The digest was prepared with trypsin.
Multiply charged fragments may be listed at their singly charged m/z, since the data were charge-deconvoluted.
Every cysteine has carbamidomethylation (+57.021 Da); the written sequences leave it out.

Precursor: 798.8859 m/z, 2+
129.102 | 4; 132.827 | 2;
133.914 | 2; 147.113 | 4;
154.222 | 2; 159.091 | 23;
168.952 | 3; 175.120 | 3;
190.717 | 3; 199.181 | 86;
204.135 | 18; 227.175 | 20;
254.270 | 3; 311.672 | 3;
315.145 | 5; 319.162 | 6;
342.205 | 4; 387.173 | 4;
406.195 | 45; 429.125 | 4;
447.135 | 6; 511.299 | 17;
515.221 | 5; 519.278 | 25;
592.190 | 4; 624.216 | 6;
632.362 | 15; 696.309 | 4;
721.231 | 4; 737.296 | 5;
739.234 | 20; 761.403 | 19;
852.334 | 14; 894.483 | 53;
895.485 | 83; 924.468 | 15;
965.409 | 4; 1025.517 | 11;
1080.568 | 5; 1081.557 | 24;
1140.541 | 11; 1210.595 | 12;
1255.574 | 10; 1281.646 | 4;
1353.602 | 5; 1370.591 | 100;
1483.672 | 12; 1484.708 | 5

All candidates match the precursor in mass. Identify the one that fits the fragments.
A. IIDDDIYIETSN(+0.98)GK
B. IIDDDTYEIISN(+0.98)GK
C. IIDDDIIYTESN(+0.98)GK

Choose B, IIDDDTYEIISN(+0.98)GK. Count of matched b and y ions: 11 for A, 16 for B and 11 for C.

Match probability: 99%
Fragment ions: 1370.59 is y12; 199.18 is a2; 406.20 is y4; 519.28 is y5; 227.18 is b2; 761.40 is y7; 204.14 is y2; 924.47 is y8; 632.36 is y6; 1483.67 is y13; 1025.52 is y9; 1140.54 is y10; 1255.57 is y11; 319.16 is y3; 447.14 is internal-DDDT; 147.11 is y1; 342.21 is b3; 965.41 is b8; 129.10 is y1-H2O